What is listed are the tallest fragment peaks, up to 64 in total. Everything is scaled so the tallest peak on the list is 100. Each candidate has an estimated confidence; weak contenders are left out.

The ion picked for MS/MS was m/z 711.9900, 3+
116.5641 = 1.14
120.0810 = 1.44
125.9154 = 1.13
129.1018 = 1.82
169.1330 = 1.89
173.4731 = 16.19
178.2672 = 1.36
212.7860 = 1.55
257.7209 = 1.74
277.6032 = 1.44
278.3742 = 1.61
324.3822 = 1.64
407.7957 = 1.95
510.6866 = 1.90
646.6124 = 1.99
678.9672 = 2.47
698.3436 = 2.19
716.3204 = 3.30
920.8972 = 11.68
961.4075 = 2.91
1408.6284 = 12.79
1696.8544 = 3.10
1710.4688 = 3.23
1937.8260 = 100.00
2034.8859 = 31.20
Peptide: VPPSTEDARSCQFPEEERG - 0.90
Modifications: none
Source protein: Tumor necrosis factor receptor superfamily member 18 (TNFRSF18, Q9Y5U5)
Protein's organism: Homo sapiens
Neutral mass: 2132.948 Da
Order not fixed by the main ion series: S4-D7, A8-F13, P14-G19
Peaks accounted for: [(716.3204, "y6"), (1408.6284, "y12"), (920.8972, "y16^2"), (1937.8260, "y17"), (646.6124, "y17^3"), (2034.8859, "y18"), (678.9672, "y18^3"), (169.1330, "a2"), (120.0810, "Imm-F")]

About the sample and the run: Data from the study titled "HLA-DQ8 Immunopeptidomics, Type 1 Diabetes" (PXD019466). The sample under study is from Homo sapiens. Conditions of this sample: material: B lymphoblastoid cells (EBV-transformed), HLA-DQ8 immunopurified peptides; extract: anti-HLA-DQ immunoaffinity, acid elution. Data were acquired on peptides that had not been treated with a protease. What were the spectra measured on? Orbitrap Fusion.